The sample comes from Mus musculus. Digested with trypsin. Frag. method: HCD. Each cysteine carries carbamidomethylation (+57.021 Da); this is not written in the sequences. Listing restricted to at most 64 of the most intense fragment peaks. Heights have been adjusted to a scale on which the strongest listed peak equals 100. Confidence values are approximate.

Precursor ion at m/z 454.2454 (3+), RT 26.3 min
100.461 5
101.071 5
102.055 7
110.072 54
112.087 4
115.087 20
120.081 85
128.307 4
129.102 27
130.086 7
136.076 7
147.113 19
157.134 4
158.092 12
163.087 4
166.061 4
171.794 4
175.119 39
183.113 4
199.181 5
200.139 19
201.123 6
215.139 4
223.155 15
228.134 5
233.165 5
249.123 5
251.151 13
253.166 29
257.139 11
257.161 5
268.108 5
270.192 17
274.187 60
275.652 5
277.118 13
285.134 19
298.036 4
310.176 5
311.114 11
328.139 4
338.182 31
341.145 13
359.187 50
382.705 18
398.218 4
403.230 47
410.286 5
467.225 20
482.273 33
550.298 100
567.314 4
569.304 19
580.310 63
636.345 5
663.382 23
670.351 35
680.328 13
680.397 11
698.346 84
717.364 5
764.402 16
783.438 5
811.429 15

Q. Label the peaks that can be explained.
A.
  550.298 y4
  120.081 immonium F
  698.346 b6
  274.187 y2
  403.230 y3
  175.119 y1
  670.351 a6
  482.273 b4
  253.166 b2-NH3
  663.382 y5
  569.304 b5
  270.192 b2
  811.429 b7
  277.118 internal-FE
  158.092 y1-NH3
  102.055 immonium E
  257.161 y2-NH3
  783.438 a7
  249.123 internal-FE-CO
  275.652 y4^2+
  112.087 immonium R-NH3

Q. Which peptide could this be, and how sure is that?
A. IRPDSELFEVR (confidence 99%)

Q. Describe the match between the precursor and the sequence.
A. The error is -0.2 ppm, given a calculated m/z of 454.2455.

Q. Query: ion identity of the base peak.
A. m/z 550.298: y4, the last 4 residues (FEVR), charge 1+.

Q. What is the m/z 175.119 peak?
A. Peak at m/z 175.119, assigned y1: the last residue (R), charge 1+.

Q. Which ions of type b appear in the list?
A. b2, b4, b5, b6 and b7.